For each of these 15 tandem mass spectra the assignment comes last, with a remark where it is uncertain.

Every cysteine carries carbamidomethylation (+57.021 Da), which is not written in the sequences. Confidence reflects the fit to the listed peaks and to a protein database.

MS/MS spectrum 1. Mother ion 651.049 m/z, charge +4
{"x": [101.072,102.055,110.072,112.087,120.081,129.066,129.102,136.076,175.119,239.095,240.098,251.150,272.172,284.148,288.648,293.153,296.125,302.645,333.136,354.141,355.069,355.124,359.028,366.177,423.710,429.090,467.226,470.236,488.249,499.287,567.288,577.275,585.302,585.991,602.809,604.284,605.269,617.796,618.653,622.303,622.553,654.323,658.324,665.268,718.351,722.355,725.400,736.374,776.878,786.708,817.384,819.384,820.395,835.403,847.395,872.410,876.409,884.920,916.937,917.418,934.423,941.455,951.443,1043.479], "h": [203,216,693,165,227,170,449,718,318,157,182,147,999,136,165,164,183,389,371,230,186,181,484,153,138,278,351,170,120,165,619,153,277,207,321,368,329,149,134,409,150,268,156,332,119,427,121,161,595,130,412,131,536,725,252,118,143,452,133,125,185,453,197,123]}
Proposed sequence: QQDLHLESPQRQPEYSPES[Phospho]PR
Assignment confidence: 95%
Not ruled out: QQDLHLESPQRQPEYS[Phospho]PESPR, 5%
Positional isomers that this scan does not fully resolve.
Share of listed intensity explained: 73% | Cleavages seen: 5 of 20 | Residues whose order the peaks leave open: Q1-H5, L6-S8, P9-S16, P17-S19
Fragment ions under the best match: 101.072: a(1), 102.055: E immonium, 110.072: H immonium, 112.087: R-NH3 immonium, 136.076: Y immonium, 175.119: y(1), 240.098: b(2)-NH3, 251.150: internal LH, 272.172: y(2), 284.148: y(5)-H3PO4^2+, 302.645: b(5)-H2O^2+, 333.136: y(5)^2+, 354.141: b(3)-H2O, 355.124: b(3)-NH3, 366.177: internal DLH, 423.710: b(7)-H2O^2+, 467.226: b(4)-H2O, 470.236: y(4)-H3PO4, 567.288: y(5)-H3PO4, 604.284: b(5)-H2O, 605.269: b(5)-NH3, 622.303: b(5), 654.323: y(6)-H3PO4, 658.324: b(11)-NH3^2+, 665.268: y(5), 718.351: b(6)-NH3, 722.355: b(12)-NH3^2+, 736.374: internal PQRQPE, 776.878: y(13)-H3PO4^2+, 817.384: y(7)-H3PO4, 820.395: y(14)-H3PO4^2+, 835.403: b(14)-NH3^2+, 847.395: b(7)-NH3, 884.920: y(15)-H3PO4^2+, 916.937: b(15)-NH3^2+, 934.423: b(8)-NH3, 941.455: y(16)-H3PO4^2+, 951.443: b(8), 1043.479: y(9)-H3PO4

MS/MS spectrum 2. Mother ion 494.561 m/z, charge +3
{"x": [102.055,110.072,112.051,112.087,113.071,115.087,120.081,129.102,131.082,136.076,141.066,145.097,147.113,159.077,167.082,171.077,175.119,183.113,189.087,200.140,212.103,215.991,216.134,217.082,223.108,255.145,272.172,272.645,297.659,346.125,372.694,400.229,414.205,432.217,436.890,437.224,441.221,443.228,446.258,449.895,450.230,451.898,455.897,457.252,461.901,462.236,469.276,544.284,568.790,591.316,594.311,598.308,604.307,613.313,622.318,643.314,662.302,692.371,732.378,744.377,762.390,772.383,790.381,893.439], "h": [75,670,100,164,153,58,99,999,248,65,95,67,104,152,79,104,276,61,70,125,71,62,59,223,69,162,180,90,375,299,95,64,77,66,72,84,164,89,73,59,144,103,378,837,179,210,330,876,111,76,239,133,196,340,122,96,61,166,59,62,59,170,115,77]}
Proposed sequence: GTASRS[Phospho]TFHGQPR
Assignment confidence: 35%
Not ruled out: GTASRST[Phospho]FHGQPR, 35%; GTAS[Phospho]RSTFHGQPR, 25%
Positional isomers that this scan does not fully resolve.
Fragment ions under the best match: 110.072: H immonium, 112.087: R-NH3 immonium, 120.081: F immonium, 131.082: a(2), 141.066: b(2)-H2O, 159.077: b(2), 175.119: y(1), 212.103: b(3)-H2O, 255.145: y(2)-NH3, 272.172: y(2), 297.659: y(5)^2+, 400.229: y(3), 457.252: y(4), 461.901: p-H3PO4^3+, 462.236: p-H3PO4^3+ 13C, 594.311: y(5), 613.313: y(11)-H3PO4^2+, 643.314: b(7)-H3PO4, 662.302: y(11)^2+, 790.381: b(8)-H3PO4

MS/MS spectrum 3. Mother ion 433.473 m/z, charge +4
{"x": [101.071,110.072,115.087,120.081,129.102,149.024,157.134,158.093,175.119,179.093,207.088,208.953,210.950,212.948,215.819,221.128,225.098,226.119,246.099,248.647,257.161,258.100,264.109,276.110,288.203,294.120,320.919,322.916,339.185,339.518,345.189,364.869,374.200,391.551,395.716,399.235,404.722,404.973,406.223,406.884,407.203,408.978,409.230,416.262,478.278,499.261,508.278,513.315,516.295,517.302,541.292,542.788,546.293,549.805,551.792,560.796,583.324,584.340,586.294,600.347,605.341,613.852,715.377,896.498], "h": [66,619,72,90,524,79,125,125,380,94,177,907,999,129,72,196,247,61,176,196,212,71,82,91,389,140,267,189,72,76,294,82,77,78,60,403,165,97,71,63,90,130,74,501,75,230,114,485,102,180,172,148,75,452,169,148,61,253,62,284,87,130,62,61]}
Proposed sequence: HSS[Phospho]LKNRLDSPQIR
Assignment confidence: 65%
Not ruled out: HS[Phospho]SLKNRLDSPQIR, 35%
Positional isomers that this scan does not fully resolve.
Fragment ions under the best match: 101.071: Q immonium, 110.072: H immonium, 158.093: y(1)-NH3, 175.119: y(1), 207.088: b(2)-H2O, 225.098: b(2), 226.119: internal PQ, 248.647: y(4)-NH3^2+, 257.161: y(4)^2+, 288.203: y(2), 294.120: b(3)-H3PO4, 399.235: y(3)-NH3, 406.223: y(7)-NH3^2+, 407.203: b(4)-H3PO4, 408.978: p-H3PO4^4+, 409.230: p-H3PO4^4+ 13C, 416.262: y(3), 499.261: internal NRLD, 513.315: y(4), 541.292: y(9)-NH3^2+, 549.805: y(9)^2+, 560.796: b(10)-H3PO4^2+, 583.324: y(5)-NH3, 600.347: y(5), 605.341: y(10)-NH3^2+, 613.852: y(10)^2+, 715.377: y(6)

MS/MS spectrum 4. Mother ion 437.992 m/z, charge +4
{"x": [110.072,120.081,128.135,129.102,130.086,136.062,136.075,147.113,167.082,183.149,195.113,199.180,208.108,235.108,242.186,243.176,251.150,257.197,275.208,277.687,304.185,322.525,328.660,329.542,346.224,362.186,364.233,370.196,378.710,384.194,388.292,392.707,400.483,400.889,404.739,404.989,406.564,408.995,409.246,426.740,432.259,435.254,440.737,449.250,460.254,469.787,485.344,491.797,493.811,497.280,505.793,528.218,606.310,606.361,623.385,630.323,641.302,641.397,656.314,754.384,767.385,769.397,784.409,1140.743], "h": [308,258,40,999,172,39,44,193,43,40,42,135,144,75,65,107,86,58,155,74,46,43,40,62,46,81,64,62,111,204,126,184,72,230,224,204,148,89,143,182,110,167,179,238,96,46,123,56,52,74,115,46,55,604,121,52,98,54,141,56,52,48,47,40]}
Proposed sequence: KKDFQHLISS[Phospho]PLKK
Assignment confidence: 95%
Share of listed intensity explained: 50% | Cleavages seen: 8 of 13 | Residues whose order the peaks leave open: D3-H6, S9-S10
Fragment ions: 110.072: H immonium, 120.081: F immonium, 129.102: b(2)^2+, 130.086: y(1)-NH3, 147.113: y(1), 242.186: internal LK, 243.176: y(4)^2+, 251.150: internal HL, 257.197: b(2), 275.208: y(2), 277.687: y(5)-H3PO4^2+, 364.233: internal HLI, 384.194: b(6)-NH3^2+, 388.292: y(3), 392.707: b(6)^2+, 440.737: b(7)-NH3^2+, 449.250: b(7)^2+, 485.344: y(4), 497.280: b(8)-NH3^2+, 505.793: b(8)^2+, 528.218: internal DFQH, 630.323: b(5)-NH3, 641.397: y(6)-H3PO4, 767.385: b(6)-NH3, 784.409: b(6)

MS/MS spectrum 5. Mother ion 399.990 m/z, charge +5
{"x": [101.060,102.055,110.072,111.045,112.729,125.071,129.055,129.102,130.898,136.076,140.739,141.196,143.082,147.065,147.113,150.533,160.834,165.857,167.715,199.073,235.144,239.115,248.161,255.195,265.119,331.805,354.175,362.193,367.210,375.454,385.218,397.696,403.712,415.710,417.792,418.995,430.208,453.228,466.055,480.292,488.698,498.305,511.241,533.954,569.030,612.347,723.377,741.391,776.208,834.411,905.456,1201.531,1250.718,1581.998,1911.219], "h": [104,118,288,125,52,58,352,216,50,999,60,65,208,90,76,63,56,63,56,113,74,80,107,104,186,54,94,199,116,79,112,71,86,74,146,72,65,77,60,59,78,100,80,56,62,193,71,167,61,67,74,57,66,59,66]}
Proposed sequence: no reliable match

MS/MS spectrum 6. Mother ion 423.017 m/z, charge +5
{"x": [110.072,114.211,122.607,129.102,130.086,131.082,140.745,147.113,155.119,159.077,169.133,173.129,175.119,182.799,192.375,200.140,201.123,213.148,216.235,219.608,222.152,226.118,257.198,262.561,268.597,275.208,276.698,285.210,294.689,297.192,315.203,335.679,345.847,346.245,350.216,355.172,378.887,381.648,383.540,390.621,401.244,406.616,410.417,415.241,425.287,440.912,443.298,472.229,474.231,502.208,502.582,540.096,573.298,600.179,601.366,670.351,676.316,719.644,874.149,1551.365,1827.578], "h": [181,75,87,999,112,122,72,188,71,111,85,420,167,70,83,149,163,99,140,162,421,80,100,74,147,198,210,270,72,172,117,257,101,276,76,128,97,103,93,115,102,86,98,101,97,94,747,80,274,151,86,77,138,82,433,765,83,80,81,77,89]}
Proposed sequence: unassigned

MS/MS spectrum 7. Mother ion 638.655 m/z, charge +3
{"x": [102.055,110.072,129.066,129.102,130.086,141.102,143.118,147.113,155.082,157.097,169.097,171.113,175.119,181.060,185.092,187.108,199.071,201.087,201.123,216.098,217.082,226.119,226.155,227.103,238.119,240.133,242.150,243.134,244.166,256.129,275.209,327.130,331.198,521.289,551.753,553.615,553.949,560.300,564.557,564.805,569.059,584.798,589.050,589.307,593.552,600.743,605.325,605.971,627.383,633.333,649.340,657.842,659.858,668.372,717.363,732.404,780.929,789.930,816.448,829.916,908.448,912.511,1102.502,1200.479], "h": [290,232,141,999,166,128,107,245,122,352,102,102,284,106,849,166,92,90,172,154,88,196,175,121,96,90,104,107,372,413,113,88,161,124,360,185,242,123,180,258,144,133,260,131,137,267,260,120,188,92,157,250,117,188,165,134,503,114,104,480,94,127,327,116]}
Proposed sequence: SPAPGAPTRS[Phospho]PSTPAKSPK
Assignment confidence: 75%
Not ruled out: SPAPGAPT[Phospho]RSPSTPAKSPK, 10%; SPAPGAPTRSPST[Phospho]PAKSPK, 10%
Positional isomers that this scan does not fully resolve.
Fragment ions under the best match: 129.102: y(1)-H2O, 130.086: y(1)-NH3, 147.113: y(1), 157.097: a(2), 185.092: b(2), 226.119: internal APG, 226.155: y(2)-H2O, 238.119: b(3)-H2O, 244.166: y(2), 256.129: b(3), 331.198: y(3), 553.615: y(16)^3+, 553.949: y(16)^3+ 13C, 627.383: y(6), 668.372: y(13)-H3PO4^2+, 717.363: y(13)^2+, 732.404: y(15)-H3PO4^2+, 780.929: y(16)-H3PO4^2+, 816.448: y(17)-H3PO4^2+, 829.916: y(16)^2+, 912.511: y(9)

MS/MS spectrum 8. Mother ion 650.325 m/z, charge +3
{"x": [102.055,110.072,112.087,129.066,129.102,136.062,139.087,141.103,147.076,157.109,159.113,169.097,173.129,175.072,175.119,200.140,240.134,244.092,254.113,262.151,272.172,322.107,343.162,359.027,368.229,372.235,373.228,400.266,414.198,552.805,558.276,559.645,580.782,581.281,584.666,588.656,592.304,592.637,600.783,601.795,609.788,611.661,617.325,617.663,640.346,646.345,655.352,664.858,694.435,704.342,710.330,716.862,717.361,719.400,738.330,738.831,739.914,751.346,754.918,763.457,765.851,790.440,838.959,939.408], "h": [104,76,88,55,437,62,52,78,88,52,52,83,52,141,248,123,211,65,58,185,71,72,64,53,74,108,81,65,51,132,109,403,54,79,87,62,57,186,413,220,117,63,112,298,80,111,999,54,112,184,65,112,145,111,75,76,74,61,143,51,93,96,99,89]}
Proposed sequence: no confident match

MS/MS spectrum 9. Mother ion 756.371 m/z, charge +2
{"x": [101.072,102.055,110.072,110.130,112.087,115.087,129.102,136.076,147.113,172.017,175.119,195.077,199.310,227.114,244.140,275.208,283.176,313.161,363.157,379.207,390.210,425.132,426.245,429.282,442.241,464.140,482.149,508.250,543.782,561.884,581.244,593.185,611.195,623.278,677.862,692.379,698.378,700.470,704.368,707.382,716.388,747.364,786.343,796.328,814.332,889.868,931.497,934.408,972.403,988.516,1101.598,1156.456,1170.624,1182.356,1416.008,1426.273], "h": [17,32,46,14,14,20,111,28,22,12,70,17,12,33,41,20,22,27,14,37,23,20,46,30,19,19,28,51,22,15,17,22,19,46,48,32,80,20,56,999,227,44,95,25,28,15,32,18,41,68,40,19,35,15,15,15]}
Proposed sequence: no reliable match

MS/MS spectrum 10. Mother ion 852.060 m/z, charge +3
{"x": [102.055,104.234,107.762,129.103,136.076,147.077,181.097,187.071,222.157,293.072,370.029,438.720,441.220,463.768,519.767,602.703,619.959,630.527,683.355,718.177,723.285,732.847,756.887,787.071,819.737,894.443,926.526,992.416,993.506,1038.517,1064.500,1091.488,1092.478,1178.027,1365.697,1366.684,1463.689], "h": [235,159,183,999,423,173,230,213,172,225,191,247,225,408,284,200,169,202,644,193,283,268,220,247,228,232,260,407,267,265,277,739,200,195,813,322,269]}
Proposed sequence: no reliable match

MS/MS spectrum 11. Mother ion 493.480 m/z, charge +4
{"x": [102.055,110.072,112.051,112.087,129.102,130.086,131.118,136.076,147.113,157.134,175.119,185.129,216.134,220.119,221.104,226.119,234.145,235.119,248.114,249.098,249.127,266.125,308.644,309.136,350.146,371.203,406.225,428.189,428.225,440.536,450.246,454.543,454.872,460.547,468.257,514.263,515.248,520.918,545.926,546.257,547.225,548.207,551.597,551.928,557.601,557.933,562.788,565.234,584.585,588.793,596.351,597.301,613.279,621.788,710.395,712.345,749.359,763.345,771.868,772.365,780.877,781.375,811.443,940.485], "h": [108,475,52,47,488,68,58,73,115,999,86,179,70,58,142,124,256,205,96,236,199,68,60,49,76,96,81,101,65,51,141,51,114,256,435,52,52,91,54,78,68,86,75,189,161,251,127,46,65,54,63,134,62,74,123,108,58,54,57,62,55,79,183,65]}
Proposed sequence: ALQHTES[Phospho]PSETNKPHSK
Assignment confidence: 95%
Share of listed intensity explained: 59% | Cleavages seen: 12 of 16 | Residues whose order the peaks leave open: A1-L2, Q3-H4, T5-S7
Fragment ions: 102.055: E immonium, 110.072: H immonium, 129.102: y(1)-H2O, 130.086: y(1)-NH3, 147.113: y(1), 157.134: a(2), 185.129: b(2), 216.134: y(2)-H2O, 226.119: y(4)-NH3^2+, 234.145: y(2), 235.119: internal PH, 266.125: internal QH, 371.203: y(3), 406.225: y(7)^2+, 450.246: b(4), 468.257: y(4), 514.263: y(9)^2+, 562.788: y(10)^2+, 596.351: y(5), 597.301: y(11)-H3PO4^2+, 710.395: y(6), 712.345: y(13)-H3PO4^2+, 749.359: b(7)-H3PO4, 780.877: y(14)-H3PO4^2+, 781.375: y(14)-H3PO4^2+ 13C, 811.443: y(7), 940.485: y(8)

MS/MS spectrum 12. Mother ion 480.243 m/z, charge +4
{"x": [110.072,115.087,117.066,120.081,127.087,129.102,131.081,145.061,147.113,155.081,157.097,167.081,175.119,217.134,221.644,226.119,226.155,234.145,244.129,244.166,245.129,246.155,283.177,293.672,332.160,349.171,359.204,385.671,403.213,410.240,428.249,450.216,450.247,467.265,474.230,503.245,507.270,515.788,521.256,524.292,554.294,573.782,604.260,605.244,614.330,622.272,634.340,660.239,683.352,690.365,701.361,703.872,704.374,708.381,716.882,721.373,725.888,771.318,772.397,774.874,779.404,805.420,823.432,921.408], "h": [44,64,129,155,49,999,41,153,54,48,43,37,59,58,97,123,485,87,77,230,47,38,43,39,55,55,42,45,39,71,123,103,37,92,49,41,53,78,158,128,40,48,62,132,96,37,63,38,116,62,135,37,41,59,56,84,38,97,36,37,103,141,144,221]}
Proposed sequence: SGPKPFSAPKPQTS[Phospho]PSPK
Assignment confidence: 75%
Not ruled out: SGPKPFSAPKPQT[Phospho]SPSPK, 15%; SGPKPFSAPKPQTSPS[Phospho]PK, 5%
Positional isomers that this scan does not fully resolve.
Fragment ions under the best match: 117.066: a(2), 120.081: F immonium, 129.102: y(1)-H2O, 145.061: b(2), 147.113: y(1), 157.097: y(3)-H2O^2+, 226.155: y(2)-H2O, 244.166: y(2), 283.177: internal GPK, 332.160: internal PFS, 410.240: y(4)-H2O, 428.249: y(4), 467.265: b(5), 573.782: y(10)^2+, 614.330: b(6), 683.352: b(7)-H2O, 701.361: b(7), 725.888: y(14)-H3PO4^2+, 772.397: b(8), 774.874: y(14)^2+, 823.432: y(8)-H3PO4, 921.408: y(8)

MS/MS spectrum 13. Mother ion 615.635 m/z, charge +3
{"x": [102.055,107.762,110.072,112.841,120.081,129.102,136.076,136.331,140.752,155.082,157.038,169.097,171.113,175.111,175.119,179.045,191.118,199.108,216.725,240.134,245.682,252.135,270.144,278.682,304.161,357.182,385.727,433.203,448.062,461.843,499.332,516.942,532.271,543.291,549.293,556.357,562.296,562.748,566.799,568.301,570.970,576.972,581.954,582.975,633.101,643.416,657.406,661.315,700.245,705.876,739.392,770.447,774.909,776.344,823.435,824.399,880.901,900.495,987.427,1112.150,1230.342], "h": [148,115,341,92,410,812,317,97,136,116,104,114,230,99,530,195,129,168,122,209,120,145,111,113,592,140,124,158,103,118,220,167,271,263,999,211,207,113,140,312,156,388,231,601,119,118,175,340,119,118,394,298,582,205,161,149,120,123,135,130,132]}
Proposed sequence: TPATKRSFS[Phospho]KEVEER
Assignment confidence: 70%
Not ruled out: TPATKRS[Phospho]FSKEVEER, 20%; TPAT[Phospho]KRSFSKEVEER, 10%
Positional isomers that this scan does not fully resolve.
Fragment ions under the best match: 102.055: E immonium, 120.081: F immonium, 171.113: a(2), 175.119: y(1), 199.108: b(2), 252.135: b(3)-H2O, 270.144: b(3), 304.161: y(2), 433.203: y(3), 532.271: y(4), 581.954: y(14)^3+, 582.975: p-H3PO4^3+, 661.315: y(5), 739.392: y(12)-H3PO4^2+, 774.909: y(13)-H3PO4^2+, 823.435: y(14)-H3PO4^2+

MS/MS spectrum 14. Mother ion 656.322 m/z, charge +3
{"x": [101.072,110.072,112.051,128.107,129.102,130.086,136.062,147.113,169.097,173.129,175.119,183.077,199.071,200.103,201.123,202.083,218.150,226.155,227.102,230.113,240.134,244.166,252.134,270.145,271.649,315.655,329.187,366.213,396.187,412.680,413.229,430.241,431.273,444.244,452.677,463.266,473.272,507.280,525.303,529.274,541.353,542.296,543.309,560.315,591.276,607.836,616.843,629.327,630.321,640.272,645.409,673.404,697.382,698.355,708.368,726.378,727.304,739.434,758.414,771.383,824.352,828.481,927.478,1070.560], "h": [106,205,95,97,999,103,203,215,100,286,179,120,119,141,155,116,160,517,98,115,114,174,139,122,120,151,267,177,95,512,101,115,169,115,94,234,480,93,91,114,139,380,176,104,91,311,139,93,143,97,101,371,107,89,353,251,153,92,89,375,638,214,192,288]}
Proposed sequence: VTDKVLTANSNPSS[Phospho]PSAAK
Assignment confidence: 95%
Share of listed intensity explained: 43% | Cleavages seen: 10 of 18 | Residues whose order the peaks leave open: V1-T2, D3-K4, L6-A8, N9-N11, P15-A17
Fragment ions: 129.102: y(1)-H2O, 130.086: y(1)-NH3, 147.113: y(1), 173.129: a(2), 201.123: b(2), 218.150: y(2), 230.113: internal SAA, 271.649: y(6)-H3PO4^2+, 412.680: y(8)^2+, 444.244: b(4), 473.272: y(5), 525.303: b(5)-H2O, 542.296: y(6)-H3PO4, 543.309: b(5), 629.327: y(7)-H3PO4, 640.272: y(6), 726.378: y(8)-H3PO4, 727.304: y(7), 739.434: b(7)-H2O, 824.352: y(8), 828.481: b(8)

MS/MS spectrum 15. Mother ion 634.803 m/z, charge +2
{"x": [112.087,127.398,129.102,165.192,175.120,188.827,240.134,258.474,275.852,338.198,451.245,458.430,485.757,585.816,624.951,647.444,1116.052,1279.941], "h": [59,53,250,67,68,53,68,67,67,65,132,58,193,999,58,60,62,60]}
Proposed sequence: no reliable match

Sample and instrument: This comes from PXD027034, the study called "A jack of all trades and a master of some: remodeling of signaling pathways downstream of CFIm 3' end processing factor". The sample originates from Homo sapiens. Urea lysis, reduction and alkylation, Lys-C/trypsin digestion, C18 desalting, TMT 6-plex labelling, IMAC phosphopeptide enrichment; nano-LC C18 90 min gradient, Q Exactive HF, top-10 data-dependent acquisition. The data come from Q Exactive HF.